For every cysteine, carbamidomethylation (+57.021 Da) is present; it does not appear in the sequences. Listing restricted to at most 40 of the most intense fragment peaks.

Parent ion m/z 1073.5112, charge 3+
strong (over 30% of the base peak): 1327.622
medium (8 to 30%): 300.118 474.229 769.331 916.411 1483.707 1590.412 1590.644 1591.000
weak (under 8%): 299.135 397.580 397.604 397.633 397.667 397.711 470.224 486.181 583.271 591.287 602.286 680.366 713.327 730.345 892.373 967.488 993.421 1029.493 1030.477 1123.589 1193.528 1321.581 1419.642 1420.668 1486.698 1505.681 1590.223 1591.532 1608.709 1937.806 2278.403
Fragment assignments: y4 474.229; y6 +GA 602.286; y7 +Q 730.345; y9 +GE 916.411; y10 +I 1029.493; y13 +P(+15.99)GQ 1327.622; y15 +GV 1483.707; b3 +GEP(+15.99) 300.118; b5 +GE 486.181; b8 +P(+15.99)GI 769.331; internal P(+15.99)GQ 299.135; internal P(+15.99)GEIG 470.224; internal P(+15.99)GEP(+15.99)GI 583.271
ID: GEP(+15.99)GEP(+15.99)GIP(+15.99)GEIGPIGMVGVP(+15.99)GQIGEQGAP(+15.99)GER (0.25) or GEP(+15.99)GEP(+15.99)GIPGEIGPIGM(+15.99)VGVP(+15.99)GQIGEQGAP(+15.99)GER (0.10) or GEP(+15.99)GEP(+15.99)GIPGEIGP(+15.99)IGMVGVP(+15.99)GQIGEQGAP(+15.99)GER (0.05)
Observed mass: 3217.512 Da

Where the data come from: Biological source: Schistosoma mansoni. Enzymatic digestion was performed using trypsin. Instrument used: Q Exactive HF.